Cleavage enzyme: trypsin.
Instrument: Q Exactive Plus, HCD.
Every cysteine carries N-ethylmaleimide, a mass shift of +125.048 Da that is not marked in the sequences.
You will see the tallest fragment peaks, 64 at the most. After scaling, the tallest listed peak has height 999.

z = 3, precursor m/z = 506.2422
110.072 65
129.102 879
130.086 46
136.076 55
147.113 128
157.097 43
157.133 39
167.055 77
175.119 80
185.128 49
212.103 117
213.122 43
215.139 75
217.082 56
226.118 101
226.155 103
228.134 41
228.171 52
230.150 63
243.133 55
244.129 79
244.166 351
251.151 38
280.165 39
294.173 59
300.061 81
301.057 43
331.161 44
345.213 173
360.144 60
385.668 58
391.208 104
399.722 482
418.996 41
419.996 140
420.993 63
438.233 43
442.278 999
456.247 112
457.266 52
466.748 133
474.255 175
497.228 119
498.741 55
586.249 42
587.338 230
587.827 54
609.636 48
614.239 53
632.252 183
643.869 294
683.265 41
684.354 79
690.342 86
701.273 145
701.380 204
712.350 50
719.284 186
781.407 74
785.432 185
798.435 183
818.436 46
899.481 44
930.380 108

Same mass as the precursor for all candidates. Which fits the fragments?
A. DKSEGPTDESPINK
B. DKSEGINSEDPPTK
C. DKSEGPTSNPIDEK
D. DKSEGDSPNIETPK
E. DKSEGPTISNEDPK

Candidate D. The counts of b and y ions that match are 3 for A, 4 for B, 3 for C, 15 for D and 4 for E.

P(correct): 99%
Peak assignments: 129.102 y1-H2O | 130.086 y1-NH3 | 147.113 y1 | 212.103 internal PN | 215.139 internal IE-CO | 217.082 internal SE | 226.118 b2-H2O | 226.155 y2-H2O | 228.134 internal NI | 243.133 internal IE | 244.129 b2 | 244.166 y2 | 294.173 y5++ | 331.161 b3 | 345.213 y3 | 360.144 b7++ | 391.208 y7-NH3++ | 399.722 y7++ | 456.247 y4-H2O | 474.255 y4 | 587.338 y5 | 614.239 b6-H2O | 632.252 b6 | 684.354 y6-NH3 | 701.273 b7-H2O | 701.380 y6 | 719.284 b7 | 781.407 y7-NH3 | 798.435 y7 | 930.380 b9